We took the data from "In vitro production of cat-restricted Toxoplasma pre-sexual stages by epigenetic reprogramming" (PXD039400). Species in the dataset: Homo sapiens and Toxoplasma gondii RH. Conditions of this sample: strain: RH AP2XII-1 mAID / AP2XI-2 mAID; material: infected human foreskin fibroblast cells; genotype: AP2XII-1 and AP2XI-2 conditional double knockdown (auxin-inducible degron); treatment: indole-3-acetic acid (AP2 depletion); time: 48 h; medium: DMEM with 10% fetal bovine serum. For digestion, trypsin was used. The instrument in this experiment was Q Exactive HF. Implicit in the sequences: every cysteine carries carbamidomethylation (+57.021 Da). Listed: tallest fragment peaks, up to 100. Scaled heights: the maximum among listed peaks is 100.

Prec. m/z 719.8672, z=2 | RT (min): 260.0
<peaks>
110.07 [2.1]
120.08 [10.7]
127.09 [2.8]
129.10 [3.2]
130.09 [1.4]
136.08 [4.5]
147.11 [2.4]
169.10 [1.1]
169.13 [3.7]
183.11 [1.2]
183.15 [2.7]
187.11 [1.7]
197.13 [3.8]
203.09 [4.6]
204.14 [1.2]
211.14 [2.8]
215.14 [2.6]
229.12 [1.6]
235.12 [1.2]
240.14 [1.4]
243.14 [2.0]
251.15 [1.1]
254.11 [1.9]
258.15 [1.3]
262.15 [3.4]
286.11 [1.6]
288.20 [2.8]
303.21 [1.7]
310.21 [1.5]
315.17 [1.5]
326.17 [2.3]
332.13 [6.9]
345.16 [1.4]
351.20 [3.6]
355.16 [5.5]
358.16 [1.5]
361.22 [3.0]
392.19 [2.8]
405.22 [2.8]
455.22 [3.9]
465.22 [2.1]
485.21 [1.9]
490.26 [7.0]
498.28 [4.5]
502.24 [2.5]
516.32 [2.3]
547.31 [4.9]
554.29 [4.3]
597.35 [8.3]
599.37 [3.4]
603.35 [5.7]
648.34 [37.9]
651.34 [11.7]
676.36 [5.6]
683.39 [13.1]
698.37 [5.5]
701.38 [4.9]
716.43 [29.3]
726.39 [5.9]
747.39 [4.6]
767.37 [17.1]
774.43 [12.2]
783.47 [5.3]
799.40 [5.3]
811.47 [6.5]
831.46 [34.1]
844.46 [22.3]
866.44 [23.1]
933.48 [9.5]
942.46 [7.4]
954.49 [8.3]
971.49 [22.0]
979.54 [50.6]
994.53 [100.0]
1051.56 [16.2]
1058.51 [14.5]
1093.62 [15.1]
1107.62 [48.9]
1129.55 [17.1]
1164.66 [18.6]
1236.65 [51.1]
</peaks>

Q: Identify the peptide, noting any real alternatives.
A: AMEIYDLIESVR
Assignment confidence: almost certain

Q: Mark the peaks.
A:
m/z 136.08: Y immonium
m/z 203.09: b2
m/z 332.13: b3
m/z 361.22: y3
m/z 392.19: internal-IYD
m/z 490.26: y4
m/z 603.35: y5
m/z 716.43: y6
m/z 831.46: y7
m/z 994.53: y8
m/z 1107.62: y9
m/z 1236.65: y10